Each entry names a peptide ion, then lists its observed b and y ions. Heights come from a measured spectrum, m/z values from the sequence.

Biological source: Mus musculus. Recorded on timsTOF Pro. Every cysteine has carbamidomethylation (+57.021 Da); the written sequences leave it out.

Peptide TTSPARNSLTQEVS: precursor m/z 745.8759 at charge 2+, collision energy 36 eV
#1 334.161: 69.1 [y3]
#2 387.187: 100.0 [b4]
#3 458.225: 50.0 [b5]
#4 462.219: 100.0 [y4]
#5 563.267: 64.7 [y5]
#6 614.326: 94.1 [b6]
#7 676.351: 64.7 [y6]
#8 728.369: 13.2 [b7]
#9 815.401: 85.3 [b8]
#10 928.485: 50.0 [b9]
#11 1029.532: 45.6 [b10]
#12 1104.564: 35.3 [y10]

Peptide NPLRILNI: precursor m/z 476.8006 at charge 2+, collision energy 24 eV
#1 325.187: 83.4 [b3]
#2 359.229: 79.5 [y3]
#3 472.313: 77.1 [y4]
#4 481.288: 44.9 [b4]
#5 594.372: 56.7 [b5]
#6 628.414: 100.0 [y5]
#7 707.456: 59.0 [b6]
#8 741.498: 94.5 [y6]
#9 821.499: 70.1 [b7]
#10 838.551: 65.3 [y7]

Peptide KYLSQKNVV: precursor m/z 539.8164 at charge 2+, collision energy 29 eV
#1 331.198: 31.8 [y3]
#2 405.250: 83.5 [b3]
#3 459.293: 38.2 [y4]
#4 492.282: 54.1 [b4]
#5 587.351: 31.2 [y5]
#6 620.340: 75.9 [b5]
#7 674.383: 42.4 [y6]
#8 748.435: 63.5 [b6]
#9 787.467: 100.0 [y7]
#10 862.478: 55.3 [b7]
#11 950.531: 31.2 [y8]
#12 961.547: 32.3 [b8]

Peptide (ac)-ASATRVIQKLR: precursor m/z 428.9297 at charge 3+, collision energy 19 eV
#1 416.298: 72.5 [y3]
#2 507.333: 95.6 [y8 2+]
#3 542.851: 36.3 [y9 2+]
#4 544.357: 100.0 [y4]
#5 586.367: 67.0 [y10 2+]
#6 628.341: 39.6 [b6]
#7 657.441: 48.3 [y5]
#8 741.425: 12.1 [b7]
#9 756.509: 27.5 [y6]

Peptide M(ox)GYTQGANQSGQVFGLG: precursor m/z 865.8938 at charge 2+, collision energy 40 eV
#1 393.213: 63.3 [y4]
#2 597.234: 100.0 [b5]
#3 620.340: 68.9 [y6]
#4 654.255: 25.6 [b6]
#5 677.362: 42.2 [y7]
#6 725.292: 91.1 [b7]
#7 764.394: 81.1 [y8]
#8 839.335: 75.5 [b8]
#9 892.452: 75.5 [y9]
#10 967.394: 55.6 [b9]
#11 1054.426: 50.0 [b10]

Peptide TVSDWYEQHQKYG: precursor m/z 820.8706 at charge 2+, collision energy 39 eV
#1 367.198: 77.1 [y3]
#2 403.182: 95.1 [b4]
#3 495.256: 100.0 [y4]
#4 589.262: 78.7 [b5]
#5 632.315: 31.2 [y5]
#6 752.325: 41.0 [b6]
#7 760.374: 88.5 [y6]
#8 889.416: 77.1 [y7]
#9 1052.480: 67.2 [y8]